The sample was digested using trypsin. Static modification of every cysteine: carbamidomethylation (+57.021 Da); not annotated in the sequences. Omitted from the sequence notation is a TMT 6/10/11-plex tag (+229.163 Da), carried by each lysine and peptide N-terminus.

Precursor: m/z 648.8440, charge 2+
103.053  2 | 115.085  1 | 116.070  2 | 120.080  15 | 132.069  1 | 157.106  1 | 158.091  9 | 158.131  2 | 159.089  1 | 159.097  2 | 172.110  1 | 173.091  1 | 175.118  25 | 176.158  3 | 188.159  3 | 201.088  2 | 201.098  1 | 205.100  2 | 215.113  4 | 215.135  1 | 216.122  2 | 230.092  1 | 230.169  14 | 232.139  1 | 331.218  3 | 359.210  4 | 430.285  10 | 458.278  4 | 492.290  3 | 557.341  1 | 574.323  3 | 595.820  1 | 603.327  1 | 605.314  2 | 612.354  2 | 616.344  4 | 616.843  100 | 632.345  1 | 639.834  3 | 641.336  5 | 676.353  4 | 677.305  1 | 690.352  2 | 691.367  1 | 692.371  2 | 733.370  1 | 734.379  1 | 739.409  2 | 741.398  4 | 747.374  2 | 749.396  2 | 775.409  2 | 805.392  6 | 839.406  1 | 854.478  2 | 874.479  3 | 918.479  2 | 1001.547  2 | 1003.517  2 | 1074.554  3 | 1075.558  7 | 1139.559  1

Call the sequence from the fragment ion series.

Converting the precursor at m/z 648.8440 (2+) to neutral mass gives 1295.673 Da.

y series, read from the C-terminus, beginning at water plus a proton (19.018):
y1 175.118: +156.100 = R
y2 232.139: +57.021 = G
y4 492.290: +260.151 = a gap that fits F + L/I (order open)
y6 692.371: +200.081 = a gap that fits A + E (order open)
y7 839.406: +147.035 = M(+15.99)
Taking the last y ion from MH+ leaves 457.27 = a gap that fits D + L/I, or E + V, or M + P, after taking off the terminal +229.16 (order open)

The b ladder begins at 1.007 (a proton) and is read from the N-terminus:
b1 359.210: +358.203 = E with the terminal +229.16
b2 458.278: +99.068 = V
b3 605.314: +147.036 = M(+15.99)
b4 676.353: +71.039 = A
b5 805.392: +129.039 = E
b6 918.479: +113.087 = L/I
From the last b ion to the whole peptide (MH+ - H2O): 360.19 = residues left unassigned

Across the two ladders, b 918.479 to the complement of y 232.139: 147.07 = F

Match = EVM(ox)AELFGR, mass (calc.) = 1295.675 Da. Telling L from I takes more than these masses.

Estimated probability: 0.99
Fragment ions:
120.08,immonium F
157.11,y1-H2O
158.09,y1-NH3
175.12,y1
215.11,y2-NH3
230.17,tag ion
232.14,y2
331.22,a1
359.21,b1
430.29,a2
458.28,b2
492.29,y4
603.33,y5-H2O
605.31,b3
612.35,b4-CH4SO
616.84,prec-CH4SO^2+
639.83,prec-H2O^2+
676.35,b4
692.37,y6
741.40,b5-CH4SO
775.41,y7-CH4SO
805.39,b5
839.41,y7
854.48,b6-CH4SO
874.48,y8-CH4SO
918.48,b6
1001.55,b7-CH4SO